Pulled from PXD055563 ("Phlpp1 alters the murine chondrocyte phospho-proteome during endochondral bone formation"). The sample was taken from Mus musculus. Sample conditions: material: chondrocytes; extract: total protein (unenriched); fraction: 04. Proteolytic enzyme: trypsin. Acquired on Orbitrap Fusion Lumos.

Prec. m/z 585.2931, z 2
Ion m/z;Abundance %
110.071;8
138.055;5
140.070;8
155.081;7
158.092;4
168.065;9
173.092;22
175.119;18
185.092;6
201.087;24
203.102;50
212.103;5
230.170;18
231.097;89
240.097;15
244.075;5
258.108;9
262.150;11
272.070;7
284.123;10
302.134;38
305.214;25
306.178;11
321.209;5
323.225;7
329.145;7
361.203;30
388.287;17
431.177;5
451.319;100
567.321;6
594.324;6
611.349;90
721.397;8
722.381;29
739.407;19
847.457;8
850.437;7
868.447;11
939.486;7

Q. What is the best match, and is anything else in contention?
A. TEAEQC(cam)K(tmtpro) (99%)

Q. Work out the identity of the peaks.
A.
451.319	y1
611.349	y2
739.407	y3
868.447	y4
939.486	y5
231.097	b2
302.134	b3
431.177	b4
594.324	y2-NH3
721.397	y3-H2O
722.381	y3-NH3
850.437	y4-H2O
284.123	b3-H2O
203.102	a2
173.092	internal-EA-CO
201.087	internal-EA
240.097	internal-EQ-H2O
258.108	internal-EQ
329.145	internal-AEQ
305.214	intact tag

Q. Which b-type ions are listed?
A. b2, b3 and b4.